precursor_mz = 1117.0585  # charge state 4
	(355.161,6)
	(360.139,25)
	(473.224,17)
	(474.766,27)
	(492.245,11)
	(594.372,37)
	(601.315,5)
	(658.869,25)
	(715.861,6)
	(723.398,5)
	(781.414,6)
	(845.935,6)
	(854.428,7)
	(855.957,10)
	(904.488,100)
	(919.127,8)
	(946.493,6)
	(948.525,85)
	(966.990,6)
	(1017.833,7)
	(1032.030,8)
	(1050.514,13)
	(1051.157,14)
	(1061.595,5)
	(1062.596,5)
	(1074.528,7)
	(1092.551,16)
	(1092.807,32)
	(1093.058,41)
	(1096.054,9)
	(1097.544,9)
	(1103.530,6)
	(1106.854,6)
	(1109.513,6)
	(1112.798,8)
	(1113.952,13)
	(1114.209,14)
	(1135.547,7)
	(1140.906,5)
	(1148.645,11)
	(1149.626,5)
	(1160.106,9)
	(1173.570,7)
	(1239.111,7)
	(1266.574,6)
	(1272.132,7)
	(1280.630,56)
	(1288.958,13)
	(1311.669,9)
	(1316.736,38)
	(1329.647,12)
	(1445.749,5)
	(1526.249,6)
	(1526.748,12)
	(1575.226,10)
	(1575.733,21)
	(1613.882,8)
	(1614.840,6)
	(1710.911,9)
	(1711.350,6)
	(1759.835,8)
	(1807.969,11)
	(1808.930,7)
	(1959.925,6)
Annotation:
| m/z | ion |
|---|---|
| 594.372 | y5+ |
| 948.525 | y8+ |
| 474.766 | y8++ |
| 1061.595 | y9+ |
| 1148.645 | y10+ |
| 1316.736 | y12+ |
| 658.869 | y12++ |
| 1445.749 | y13+ |
| 723.398 | y13++ |
| 1613.882 | y15+ |
| 1710.911 | y16+ |
| 855.957 | y16++ |
| 1807.969 | y17+ |
| 904.488 | y17++ |
| 1288.958 | y34+++ |
| 360.139 | b3+ |
| 473.224 | b4+ |
| 601.315 | b5+ |
| 1311.669 | b11+ |
| 781.414 | b13++ |
| 845.935 | b14++ |
| 966.990 | b16++ |
| 1096.054 | b18++ |
| 1160.106 | b19++ |
| 1329.647 | b22++ |
| 1575.226 | b27++ |
| 1050.514 | b27+++ |
| 1135.547 | b30+++ |
| 946.493 | y18-NH3++ |
| 715.861 | b12-H2O++ |
| 1280.630 | b22-H3PO4++ |
| 1526.249 | b27-H3PO4++ |
| 1092.551 | precursor-H3PO4++++ |
| 1112.798 | precursor-NH3++++ |
| 355.161 | internal-PQE |
| 492.245 | internal-PPPAE |
| 1062.596 | y9+ isotope |
| 1092.807 | precursor-H3PO4++++ isotope |
| 1093.058 | precursor-H3PO4++++ 2nd isotope |
| 1526.748 | b27-H3PO4++ isotope |
| 1575.733 | b27++ isotope |
Leading candidate: TEELKPQVEEKHLEELEEKS[Phospho]ATPPPAEPASLPQEPPKPR [tentative, 45%]; else TEELKPQVEEKHLEELEEKSAT[Phospho]PPPAEPASLPQEPPKPR [doubtful, 35%]
Protein's organism: Mus musculus

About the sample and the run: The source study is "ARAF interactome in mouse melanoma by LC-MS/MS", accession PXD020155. Species: Mus musculus. Peptides were generated by digestion with trypsin. Acquired on Q Exactive HF-X with HCD.